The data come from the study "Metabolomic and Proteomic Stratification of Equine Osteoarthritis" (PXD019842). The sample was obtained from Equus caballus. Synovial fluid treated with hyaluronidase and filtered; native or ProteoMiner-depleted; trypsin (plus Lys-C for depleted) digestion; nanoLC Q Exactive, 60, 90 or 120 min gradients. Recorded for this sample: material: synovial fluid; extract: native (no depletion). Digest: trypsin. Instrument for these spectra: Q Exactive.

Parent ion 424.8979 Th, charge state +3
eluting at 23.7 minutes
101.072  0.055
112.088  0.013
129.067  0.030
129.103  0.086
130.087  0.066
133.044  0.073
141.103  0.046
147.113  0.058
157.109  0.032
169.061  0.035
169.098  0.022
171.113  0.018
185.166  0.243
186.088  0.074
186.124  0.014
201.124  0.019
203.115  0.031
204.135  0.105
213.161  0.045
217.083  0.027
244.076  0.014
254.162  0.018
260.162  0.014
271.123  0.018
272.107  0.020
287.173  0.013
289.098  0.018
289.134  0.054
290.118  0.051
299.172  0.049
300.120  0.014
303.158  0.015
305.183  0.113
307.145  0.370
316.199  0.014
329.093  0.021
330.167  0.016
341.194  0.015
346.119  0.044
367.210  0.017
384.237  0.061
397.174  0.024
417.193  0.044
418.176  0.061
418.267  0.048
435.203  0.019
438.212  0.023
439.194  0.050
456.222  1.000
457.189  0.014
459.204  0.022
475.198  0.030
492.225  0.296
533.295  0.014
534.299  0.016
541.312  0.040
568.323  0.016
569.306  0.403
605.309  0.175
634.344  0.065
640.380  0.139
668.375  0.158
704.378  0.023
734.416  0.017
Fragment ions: 147.113 [y1+]; 307.145 [y2+]; 435.203 [y3+]; 492.225 [y4+]; 605.309 [y5+]; 303.158 [y5++]; 704.378 [y6+]; 254.162 [b2+]; 341.194 [b3+]; 456.222 [b4+]; 569.306 [b5+]; 668.375 [b6+]; 129.103 [y1-H2O+]; 130.087 [y1-NH3+]; 289.134 [y2-H2O+]; 290.118 [y2-NH3+]; 417.193 [y3-H2O+]; 418.176 [y3-NH3+]; 475.198 [y4-NH3+]; 438.212 [b4-H2O+]; 439.194 [b4-NH3+]; 541.312 [a5+]; 640.380 [a6+]; 171.113 [int. IG]; 185.166 [int. IV-CO]; 186.088 [int. GQ]; 213.161 [int. IV]; 289.098 [int. QC(+57.02)]; 299.172 [int. IGQ]; 300.120 [int. PSD]; 346.119 [int. GQC(+57.02)]; 459.204 [int. IGQC(+57.02)]; 101.072 [imm(Q)]; 112.088 [imm(R-NH3)]; 133.044 [imm(C(cam))]
Match: RPSDIVIGQC(+57.02)K [0.99]
PTMs: carbamidomethylation on C10
Elemental formula: C53H93N17O17S
Monoisotopic mass: 1271.6656 Da
Intensity explained: 81%
Cleavages seen: 9 of 10
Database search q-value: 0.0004
Source protein: Histidine-rich glycoprotein (hrg, A0A915VF08)
Residues: 99-109
Measured neutral mass: 1271.672 Da